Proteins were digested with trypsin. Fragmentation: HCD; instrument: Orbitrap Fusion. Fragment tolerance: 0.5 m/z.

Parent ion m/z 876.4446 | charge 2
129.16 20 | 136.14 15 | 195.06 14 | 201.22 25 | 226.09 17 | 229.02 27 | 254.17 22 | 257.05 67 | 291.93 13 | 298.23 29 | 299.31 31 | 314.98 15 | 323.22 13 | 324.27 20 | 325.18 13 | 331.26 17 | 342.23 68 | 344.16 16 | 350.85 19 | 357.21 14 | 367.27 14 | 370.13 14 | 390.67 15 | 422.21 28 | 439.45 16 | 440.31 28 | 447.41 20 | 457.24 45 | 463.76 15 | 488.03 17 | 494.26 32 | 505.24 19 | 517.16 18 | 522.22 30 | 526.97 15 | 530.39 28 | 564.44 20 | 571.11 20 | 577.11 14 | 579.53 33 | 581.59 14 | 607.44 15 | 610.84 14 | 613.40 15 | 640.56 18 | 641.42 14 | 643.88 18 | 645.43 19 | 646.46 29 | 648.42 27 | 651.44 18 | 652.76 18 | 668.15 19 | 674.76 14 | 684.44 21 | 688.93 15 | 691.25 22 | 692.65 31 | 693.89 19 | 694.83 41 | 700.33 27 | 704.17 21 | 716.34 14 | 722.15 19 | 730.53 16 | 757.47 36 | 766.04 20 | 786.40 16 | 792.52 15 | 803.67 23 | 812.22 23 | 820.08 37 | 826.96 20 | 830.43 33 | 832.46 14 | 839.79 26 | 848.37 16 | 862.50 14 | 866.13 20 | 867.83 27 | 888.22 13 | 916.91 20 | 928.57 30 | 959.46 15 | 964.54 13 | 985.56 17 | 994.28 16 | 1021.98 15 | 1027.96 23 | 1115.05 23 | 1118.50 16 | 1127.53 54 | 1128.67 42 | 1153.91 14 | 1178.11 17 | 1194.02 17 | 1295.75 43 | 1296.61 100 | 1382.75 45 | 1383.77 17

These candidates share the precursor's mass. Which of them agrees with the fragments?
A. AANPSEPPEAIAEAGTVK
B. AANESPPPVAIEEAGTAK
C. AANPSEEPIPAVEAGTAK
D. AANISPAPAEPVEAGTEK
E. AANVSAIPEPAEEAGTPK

D. Per candidate, the matched b and y ions number 3 for A, 3 for B, 5 for C, 13 for D and 2 for E.

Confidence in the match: very high, 99%
Peak annotations: y5 (505.24), y8 (830.43), y9 (959.46), y11 (1127.53), y11^2 (564.44), y13 (1295.75), y13^2 (648.42), y14 (1382.75), b3 (257.05), b4 (370.13), b5 (457.24), b12 (1118.50), y1-18 (129.16), y7-17 (716.34), b5-17 (440.31), b7-18 (607.44), a3 (229.02), a4 (342.23), y11+i (1128.67), y14+i (1383.77)